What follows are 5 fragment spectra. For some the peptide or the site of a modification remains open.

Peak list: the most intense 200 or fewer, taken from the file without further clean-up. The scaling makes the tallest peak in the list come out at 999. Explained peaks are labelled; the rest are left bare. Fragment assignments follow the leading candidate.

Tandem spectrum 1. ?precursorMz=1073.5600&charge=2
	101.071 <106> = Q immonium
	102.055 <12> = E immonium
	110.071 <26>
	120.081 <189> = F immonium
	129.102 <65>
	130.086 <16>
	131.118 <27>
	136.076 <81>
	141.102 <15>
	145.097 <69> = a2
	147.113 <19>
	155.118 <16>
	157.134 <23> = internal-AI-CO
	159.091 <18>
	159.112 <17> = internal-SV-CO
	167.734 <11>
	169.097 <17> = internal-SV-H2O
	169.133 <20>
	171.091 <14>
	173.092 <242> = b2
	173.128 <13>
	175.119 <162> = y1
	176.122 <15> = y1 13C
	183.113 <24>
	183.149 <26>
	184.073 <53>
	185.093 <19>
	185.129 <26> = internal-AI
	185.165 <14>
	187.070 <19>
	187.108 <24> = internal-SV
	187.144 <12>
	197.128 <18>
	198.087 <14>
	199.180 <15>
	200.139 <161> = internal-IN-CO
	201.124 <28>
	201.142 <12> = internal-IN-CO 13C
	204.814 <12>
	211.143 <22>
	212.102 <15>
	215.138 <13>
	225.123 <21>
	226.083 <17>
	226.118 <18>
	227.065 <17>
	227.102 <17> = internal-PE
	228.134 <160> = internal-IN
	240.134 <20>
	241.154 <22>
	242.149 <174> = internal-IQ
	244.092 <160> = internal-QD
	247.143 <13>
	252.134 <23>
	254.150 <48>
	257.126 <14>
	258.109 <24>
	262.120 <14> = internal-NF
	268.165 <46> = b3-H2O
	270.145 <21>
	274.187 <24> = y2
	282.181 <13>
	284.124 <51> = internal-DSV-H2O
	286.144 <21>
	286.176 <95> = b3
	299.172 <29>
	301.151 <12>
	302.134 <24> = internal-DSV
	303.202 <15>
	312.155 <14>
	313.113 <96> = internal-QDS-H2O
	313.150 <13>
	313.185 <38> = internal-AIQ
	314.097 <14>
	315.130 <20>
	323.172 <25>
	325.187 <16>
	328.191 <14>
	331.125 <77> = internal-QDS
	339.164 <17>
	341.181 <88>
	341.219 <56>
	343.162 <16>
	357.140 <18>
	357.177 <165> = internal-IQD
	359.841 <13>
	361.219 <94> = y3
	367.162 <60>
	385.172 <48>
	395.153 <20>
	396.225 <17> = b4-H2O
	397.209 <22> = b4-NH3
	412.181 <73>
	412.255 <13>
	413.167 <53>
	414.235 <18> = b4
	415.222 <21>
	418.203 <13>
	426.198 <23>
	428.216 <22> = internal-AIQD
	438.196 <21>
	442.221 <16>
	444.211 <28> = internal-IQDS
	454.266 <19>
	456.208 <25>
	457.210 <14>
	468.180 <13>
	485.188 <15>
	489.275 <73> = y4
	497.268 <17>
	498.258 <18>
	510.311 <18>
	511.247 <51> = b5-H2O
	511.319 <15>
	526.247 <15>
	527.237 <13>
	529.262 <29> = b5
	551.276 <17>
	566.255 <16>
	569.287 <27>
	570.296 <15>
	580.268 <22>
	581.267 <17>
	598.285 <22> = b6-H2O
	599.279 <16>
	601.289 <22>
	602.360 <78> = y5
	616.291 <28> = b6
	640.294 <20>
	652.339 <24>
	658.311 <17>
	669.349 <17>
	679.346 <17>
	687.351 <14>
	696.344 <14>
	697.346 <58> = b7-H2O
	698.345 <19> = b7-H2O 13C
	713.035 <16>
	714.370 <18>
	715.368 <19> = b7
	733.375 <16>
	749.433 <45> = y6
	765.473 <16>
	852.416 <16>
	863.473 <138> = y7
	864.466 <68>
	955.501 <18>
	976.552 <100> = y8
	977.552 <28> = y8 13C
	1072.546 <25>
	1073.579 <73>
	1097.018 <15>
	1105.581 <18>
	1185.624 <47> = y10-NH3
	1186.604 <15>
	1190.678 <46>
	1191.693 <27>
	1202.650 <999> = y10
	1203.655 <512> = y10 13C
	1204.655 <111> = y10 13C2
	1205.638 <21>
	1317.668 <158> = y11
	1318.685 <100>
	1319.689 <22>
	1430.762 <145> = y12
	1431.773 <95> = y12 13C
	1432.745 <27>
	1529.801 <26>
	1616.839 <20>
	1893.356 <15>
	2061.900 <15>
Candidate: TAIQDSVLDPEINFLQSVR with an M+1 precursor (99%)
Matched intensity: 65%; Protein's organism: Neurospora crassa; Order not fixed by the main ion series: T1-A2, P10-E11

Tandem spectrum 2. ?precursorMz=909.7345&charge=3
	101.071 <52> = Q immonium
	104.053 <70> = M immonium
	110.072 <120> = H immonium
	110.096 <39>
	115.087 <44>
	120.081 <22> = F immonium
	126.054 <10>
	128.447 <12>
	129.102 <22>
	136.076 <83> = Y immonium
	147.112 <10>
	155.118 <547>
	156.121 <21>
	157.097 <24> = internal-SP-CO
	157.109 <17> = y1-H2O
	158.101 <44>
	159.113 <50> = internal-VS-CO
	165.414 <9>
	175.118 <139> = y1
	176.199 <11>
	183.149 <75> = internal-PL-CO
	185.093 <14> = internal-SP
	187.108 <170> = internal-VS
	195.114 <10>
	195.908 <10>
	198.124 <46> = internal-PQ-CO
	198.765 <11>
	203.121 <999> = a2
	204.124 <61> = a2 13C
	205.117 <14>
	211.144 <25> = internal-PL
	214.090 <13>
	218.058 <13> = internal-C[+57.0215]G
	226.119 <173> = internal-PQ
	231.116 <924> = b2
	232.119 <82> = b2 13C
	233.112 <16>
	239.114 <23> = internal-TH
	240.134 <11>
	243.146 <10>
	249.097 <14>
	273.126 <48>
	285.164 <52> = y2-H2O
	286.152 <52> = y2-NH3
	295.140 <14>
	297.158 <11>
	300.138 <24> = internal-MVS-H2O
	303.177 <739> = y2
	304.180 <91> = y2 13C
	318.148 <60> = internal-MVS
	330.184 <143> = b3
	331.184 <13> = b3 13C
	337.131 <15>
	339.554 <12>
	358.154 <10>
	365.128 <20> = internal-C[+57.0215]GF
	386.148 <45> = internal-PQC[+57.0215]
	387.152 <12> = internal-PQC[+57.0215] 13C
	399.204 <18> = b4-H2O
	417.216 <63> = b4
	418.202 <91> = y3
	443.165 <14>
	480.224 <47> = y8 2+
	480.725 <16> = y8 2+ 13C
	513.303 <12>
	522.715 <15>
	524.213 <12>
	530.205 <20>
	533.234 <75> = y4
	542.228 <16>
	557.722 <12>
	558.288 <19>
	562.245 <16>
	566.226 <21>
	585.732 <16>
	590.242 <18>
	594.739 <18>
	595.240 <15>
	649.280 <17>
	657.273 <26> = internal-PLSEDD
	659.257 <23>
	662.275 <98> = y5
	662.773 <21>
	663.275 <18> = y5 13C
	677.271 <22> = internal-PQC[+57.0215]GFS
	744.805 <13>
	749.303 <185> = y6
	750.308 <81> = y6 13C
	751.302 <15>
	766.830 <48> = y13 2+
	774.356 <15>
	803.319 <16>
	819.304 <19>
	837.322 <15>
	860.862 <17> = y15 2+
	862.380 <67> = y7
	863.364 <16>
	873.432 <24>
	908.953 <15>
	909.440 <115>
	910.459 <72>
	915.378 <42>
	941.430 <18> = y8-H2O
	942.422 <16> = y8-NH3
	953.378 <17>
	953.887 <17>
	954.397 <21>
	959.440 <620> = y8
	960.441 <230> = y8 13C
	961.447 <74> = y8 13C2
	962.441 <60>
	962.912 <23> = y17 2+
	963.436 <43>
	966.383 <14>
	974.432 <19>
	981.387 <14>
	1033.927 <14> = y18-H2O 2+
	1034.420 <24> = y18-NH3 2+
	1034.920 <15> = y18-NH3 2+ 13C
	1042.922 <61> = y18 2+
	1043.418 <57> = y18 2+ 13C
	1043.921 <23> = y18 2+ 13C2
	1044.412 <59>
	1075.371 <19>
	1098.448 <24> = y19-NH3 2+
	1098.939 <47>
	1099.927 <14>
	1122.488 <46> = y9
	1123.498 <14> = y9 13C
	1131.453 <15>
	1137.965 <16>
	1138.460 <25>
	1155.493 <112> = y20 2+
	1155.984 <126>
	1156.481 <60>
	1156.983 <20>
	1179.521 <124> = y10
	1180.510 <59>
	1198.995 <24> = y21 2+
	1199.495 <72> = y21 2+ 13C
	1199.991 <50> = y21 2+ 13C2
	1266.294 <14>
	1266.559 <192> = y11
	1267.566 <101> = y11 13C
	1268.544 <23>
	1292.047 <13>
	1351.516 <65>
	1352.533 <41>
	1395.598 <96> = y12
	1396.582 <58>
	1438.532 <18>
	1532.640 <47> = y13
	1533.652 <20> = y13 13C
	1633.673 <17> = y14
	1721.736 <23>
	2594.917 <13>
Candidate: VMVSPQC[+57.0215]GFSTHESGYPLSEDDQR with an M+1 precursor (99%)
Matched intensity: 74%; Protein's organism: Neurospora crassa; Order not fixed by the main ion series: V1-M2, P5-Q6, G8-F9

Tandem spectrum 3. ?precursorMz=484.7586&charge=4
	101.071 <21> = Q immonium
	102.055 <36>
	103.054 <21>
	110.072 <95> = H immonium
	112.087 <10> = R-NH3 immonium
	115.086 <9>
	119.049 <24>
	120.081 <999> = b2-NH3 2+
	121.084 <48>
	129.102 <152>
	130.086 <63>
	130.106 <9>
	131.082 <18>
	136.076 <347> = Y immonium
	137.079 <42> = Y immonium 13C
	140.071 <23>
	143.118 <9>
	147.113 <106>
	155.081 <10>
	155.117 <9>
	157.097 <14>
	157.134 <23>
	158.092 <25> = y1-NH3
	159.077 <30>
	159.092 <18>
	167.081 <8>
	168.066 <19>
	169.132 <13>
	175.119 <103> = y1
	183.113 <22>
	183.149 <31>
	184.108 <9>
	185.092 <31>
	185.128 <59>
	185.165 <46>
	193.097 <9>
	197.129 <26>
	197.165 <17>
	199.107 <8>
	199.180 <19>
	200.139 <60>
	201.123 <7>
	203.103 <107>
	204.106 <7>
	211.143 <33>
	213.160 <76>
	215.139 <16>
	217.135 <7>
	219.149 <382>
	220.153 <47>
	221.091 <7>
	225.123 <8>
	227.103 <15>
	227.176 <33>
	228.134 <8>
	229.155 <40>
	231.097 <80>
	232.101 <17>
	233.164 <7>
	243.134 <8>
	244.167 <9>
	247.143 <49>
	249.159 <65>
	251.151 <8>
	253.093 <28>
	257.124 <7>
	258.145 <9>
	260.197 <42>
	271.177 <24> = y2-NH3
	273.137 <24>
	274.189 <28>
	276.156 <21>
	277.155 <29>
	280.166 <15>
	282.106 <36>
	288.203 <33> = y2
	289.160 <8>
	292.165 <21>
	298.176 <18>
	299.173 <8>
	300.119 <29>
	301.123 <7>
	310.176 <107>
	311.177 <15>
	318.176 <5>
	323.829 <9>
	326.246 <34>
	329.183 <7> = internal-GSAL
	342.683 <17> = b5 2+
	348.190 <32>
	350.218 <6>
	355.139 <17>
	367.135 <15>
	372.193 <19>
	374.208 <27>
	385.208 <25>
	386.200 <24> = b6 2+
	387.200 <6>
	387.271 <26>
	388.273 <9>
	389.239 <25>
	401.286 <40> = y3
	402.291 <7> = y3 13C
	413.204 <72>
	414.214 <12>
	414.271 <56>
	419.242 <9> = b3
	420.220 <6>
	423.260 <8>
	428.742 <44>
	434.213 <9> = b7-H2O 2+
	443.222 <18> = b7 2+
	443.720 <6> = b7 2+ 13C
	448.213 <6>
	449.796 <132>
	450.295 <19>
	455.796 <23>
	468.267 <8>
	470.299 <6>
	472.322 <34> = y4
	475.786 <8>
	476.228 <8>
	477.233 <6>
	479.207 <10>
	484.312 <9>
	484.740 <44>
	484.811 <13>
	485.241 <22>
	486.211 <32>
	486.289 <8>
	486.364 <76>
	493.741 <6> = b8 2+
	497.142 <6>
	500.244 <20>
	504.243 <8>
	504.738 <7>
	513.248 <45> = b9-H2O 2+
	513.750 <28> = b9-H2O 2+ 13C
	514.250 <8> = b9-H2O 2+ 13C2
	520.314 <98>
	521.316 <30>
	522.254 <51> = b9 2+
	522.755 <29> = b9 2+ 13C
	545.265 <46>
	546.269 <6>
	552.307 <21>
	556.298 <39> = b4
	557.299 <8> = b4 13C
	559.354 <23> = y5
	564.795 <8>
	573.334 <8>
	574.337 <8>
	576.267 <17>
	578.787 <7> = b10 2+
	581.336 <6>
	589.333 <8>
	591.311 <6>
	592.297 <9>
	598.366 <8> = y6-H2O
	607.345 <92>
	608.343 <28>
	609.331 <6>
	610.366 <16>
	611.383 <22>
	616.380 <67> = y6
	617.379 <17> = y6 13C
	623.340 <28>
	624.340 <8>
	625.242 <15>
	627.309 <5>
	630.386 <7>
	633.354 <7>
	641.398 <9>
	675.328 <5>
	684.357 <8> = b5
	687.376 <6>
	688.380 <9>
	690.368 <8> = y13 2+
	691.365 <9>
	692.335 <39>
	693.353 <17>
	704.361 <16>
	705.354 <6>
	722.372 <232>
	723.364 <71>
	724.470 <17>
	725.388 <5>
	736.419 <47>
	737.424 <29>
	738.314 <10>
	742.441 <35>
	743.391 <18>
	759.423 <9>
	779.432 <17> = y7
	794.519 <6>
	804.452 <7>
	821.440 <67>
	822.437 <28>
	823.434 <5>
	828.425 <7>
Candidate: RVYHQSNTGLYGSALIR with an M+1 precursor (98%)
Matched intensity: 33%; Protein's organism: Neurospora crassa; Order not fixed by the main ion series: R1-Y3

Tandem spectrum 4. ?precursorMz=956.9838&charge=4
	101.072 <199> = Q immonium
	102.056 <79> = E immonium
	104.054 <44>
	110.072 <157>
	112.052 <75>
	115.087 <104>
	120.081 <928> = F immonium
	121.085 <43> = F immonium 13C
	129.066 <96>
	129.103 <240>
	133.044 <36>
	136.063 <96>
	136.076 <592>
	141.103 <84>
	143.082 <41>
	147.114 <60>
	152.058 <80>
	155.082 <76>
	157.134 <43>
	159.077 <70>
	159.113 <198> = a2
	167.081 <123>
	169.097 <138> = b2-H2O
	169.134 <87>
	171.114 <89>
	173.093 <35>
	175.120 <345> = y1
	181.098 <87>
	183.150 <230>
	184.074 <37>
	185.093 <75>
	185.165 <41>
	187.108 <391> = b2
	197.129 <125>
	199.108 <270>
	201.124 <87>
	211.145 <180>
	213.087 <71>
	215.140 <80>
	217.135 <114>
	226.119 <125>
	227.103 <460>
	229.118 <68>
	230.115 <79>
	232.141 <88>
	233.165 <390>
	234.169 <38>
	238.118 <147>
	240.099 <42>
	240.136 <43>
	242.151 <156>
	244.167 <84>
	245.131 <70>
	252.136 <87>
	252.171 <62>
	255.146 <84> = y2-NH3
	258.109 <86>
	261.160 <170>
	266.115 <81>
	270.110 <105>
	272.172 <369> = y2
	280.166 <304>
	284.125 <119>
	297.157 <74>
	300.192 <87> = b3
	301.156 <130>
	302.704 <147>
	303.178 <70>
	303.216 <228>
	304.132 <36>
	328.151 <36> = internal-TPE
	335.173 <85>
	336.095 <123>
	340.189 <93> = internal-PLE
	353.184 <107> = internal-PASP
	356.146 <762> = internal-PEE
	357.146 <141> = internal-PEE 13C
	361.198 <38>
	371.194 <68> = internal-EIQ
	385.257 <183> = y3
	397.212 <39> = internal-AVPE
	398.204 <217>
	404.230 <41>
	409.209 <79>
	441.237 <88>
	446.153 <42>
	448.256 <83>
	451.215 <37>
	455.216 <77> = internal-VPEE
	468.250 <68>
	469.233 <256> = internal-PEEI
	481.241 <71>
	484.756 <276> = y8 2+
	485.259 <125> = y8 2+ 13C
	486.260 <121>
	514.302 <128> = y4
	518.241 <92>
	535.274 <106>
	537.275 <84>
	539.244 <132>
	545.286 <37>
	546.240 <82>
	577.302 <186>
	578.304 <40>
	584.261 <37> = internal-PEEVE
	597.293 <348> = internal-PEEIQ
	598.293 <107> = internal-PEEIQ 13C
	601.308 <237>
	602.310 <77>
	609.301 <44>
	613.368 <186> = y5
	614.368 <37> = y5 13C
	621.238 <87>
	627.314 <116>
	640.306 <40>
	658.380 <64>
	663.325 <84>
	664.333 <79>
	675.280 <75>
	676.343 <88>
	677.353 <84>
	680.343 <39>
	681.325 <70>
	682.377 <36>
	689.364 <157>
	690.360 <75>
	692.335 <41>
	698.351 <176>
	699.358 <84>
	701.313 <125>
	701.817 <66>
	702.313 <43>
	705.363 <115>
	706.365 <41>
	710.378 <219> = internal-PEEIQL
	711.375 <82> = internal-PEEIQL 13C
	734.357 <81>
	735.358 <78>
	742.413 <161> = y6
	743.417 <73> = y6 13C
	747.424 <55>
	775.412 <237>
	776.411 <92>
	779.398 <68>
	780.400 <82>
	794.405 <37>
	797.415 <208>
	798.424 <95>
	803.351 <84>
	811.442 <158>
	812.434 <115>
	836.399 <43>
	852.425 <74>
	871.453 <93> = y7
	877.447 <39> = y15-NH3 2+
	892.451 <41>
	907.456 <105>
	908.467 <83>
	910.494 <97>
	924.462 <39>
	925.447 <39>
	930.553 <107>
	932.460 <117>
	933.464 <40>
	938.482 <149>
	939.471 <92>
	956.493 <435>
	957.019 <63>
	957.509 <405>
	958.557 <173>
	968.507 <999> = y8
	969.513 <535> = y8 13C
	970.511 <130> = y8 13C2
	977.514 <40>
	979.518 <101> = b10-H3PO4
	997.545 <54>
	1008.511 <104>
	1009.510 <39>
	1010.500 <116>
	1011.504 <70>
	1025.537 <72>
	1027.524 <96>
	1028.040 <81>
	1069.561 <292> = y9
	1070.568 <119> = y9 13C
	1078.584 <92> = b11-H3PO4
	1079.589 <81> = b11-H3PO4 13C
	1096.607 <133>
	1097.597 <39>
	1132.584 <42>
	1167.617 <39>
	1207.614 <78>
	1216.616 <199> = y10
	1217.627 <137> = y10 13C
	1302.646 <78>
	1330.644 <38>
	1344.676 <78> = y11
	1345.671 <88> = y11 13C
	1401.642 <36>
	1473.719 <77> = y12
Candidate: SVLPT[+79.9663]AQTQAVPEEIQLPASPLEQFTPEEVELPR with an M+1 precursor (40%) or SVLPTAQTQAVPEEIQLPAS[+79.9663]PLEQFTPEEVELPR with an M+1 precursor (25%) or SVLPTAQT[+79.9663]QAVPEEIQLPASPLEQFTPEEVELPR with an M+1 precursor (20%)
The doubt is over which residue is modified.
Protein's organism: Neurospora crassa

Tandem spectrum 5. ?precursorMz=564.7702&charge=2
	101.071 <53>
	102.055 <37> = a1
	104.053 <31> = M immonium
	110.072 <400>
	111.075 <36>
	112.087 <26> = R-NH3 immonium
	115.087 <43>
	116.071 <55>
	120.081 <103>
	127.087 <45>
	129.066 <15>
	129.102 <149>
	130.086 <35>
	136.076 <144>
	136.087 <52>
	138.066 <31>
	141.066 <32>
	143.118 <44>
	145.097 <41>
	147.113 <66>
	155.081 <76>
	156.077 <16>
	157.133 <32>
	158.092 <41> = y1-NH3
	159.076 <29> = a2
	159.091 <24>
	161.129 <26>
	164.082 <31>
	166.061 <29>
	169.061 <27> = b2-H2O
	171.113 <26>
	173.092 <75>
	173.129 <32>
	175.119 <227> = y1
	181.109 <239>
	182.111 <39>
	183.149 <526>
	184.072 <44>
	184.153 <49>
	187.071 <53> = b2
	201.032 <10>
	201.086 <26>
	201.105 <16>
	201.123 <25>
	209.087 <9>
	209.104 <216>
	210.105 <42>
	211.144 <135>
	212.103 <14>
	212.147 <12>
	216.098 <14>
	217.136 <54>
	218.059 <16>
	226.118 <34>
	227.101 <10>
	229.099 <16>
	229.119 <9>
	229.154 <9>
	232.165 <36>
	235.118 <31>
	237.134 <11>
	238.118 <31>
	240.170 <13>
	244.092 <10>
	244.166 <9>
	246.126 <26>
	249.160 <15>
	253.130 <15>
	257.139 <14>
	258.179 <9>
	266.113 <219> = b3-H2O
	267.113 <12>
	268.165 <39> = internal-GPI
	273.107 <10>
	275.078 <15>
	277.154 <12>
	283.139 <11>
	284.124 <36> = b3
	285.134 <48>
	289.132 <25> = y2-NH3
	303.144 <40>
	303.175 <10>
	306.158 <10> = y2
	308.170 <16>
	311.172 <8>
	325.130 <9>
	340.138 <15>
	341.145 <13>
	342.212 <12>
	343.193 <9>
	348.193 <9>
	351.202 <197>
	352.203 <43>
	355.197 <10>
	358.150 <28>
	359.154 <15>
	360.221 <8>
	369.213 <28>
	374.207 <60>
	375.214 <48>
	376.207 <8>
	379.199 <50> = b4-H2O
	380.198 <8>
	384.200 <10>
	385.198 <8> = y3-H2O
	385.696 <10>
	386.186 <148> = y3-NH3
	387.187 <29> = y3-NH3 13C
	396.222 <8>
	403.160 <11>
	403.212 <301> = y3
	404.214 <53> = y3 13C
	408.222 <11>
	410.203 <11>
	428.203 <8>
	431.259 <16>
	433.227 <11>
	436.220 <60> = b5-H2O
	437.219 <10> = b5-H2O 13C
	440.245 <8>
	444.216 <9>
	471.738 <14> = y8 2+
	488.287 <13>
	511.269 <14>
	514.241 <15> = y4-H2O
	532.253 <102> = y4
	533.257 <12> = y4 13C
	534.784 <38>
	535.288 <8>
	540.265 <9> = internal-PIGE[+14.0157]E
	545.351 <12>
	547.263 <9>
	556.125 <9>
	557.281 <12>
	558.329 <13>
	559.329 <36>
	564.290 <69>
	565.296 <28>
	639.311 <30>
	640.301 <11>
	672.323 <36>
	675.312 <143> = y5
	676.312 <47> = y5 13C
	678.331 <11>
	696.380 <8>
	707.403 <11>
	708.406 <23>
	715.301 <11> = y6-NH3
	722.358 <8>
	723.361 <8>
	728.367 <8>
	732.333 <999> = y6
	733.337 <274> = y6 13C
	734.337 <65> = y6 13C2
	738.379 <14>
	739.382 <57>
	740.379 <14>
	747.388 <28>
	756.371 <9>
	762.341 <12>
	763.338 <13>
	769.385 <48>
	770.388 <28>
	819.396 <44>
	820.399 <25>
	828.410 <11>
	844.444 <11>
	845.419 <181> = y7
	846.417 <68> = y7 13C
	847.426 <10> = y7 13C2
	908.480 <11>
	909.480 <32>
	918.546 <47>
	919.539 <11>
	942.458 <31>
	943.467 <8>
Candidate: EGPIGE[+14.0157]EPMR (90%)
Matched intensity: 40%; Protein's organism: Neurospora crassa; Order not fixed by the main ion series: E1-G2

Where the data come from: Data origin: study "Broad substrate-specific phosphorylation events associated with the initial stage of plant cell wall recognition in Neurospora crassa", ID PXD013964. The sample was sourced from Neurospora crassa. Protease used: trypsin. Analysis was carried out on Q Exactive.